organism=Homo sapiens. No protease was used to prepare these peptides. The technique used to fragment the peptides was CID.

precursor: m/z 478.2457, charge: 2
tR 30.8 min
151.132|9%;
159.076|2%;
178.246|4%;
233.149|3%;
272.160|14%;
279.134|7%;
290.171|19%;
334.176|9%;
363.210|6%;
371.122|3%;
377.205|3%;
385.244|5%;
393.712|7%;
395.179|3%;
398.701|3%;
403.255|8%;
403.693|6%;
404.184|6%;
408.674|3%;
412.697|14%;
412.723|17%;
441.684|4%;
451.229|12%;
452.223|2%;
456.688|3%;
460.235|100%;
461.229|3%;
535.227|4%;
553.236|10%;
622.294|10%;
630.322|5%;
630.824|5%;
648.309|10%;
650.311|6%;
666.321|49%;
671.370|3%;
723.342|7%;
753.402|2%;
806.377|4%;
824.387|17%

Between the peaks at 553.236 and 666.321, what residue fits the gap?
Measured gap 113.085 versus residue mass 113.084: a match to leucine or isoleucine (L/I).

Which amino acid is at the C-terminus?
L/I (leucine or isoleucine).

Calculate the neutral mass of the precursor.
954.477 Da. Working: subtract the proton mass 1.00728 from the m/z, then multiply by 2.

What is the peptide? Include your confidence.
1. EHTNAIGTL	near certain, 99%

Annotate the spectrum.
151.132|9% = unassigned;
159.076|2% = GT internal;
178.246|4% = unassigned;
233.149|3% = y(2);
272.160|14% = y(3)-H2O;
279.134|7% = unassigned;
290.171|19% = y(3);
334.176|9% = unassigned;
363.210|6% = unassigned;
371.122|3% = unassigned;
377.205|3% = unassigned;
385.244|5% = y(4)-H2O;
393.712|7% = unassigned;
395.179|3% = unassigned;
398.701|3% = unassigned;
403.255|8% = y(4);
403.693|6% = b(8)-H2O++;
404.184|6% = b(8)-NH3++;
408.674|3% = unassigned;
412.697|14% = b(8)++;
412.723|17% = unassigned;
441.684|4% = unassigned;
451.229|12% = unassigned;
452.223|2% = unassigned;
456.688|3% = unassigned;
460.235|100% = unassigned;
461.229|3% = unassigned;
535.227|4% = b(5)-H2O;
553.236|10% = b(5);
622.294|10% = unassigned;
630.322|5% = unassigned;
630.824|5% = unassigned;
648.309|10% = b(6)-H2O;
650.311|6% = unassigned;
666.321|49% = b(6);
671.370|3% = y(7)-H2O;
723.342|7% = b(7);
753.402|2% = unassigned;
806.377|4% = b(8)-H2O;
824.387|17% = b(8)

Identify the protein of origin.
Acyl-coenzyme A thioesterase 13 (ACOT13, Q9NPJ3), residues 47 to 55.

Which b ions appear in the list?
b5, b6, b7 and b8.

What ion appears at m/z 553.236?
m/z 553.236, ion b(5), the first 5 residues (EHTNA), charge 1+.

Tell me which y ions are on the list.
y2, y3 and y4.